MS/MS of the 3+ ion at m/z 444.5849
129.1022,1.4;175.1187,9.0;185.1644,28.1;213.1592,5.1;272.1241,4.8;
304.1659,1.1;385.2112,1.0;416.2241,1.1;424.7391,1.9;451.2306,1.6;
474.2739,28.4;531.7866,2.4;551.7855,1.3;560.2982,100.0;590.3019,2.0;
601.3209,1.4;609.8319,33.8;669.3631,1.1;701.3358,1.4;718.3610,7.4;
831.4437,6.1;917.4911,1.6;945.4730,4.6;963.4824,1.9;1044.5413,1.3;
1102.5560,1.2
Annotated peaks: 175.1187 is y1 +R; 451.2306 is y3 +FE; 424.7391 is y6^2 +IQR; 474.2739 is y7^2 +V; 531.7866 is y8^2 +D; 560.2982 is y9^2 +G; 609.8319 is y10^2 +V; 213.1592 is b2 +LV; 385.2112 is b4 +GD; 590.3019 is y4-NH3; 718.3610 is y5-NH3; 831.4437 is y6-NH3; 416.2241 is y6-NH3^2; 1102.5560 is y9-NH3; 551.7855 is y9-NH3^2; 601.3209 is y10-NH3^2; 185.1644 is a2; 272.1241 is int VGD
Sequences that fit:
#1 LVGDVIQRFER	0.99
Mods: none; Monoisotopic mass: 1330.7357 Da; Error: -2.1 ppm; Cleavages seen: 7 of 10; Organism: Homo sapiens; Order not shown by the fragments: I6-R8, F9-E10

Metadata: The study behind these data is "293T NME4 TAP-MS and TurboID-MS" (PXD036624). The analysed material came from Homo sapiens. Digestion: trypsin. The instrument in this experiment was Q Exactive HF; ions were fragmented by HCD.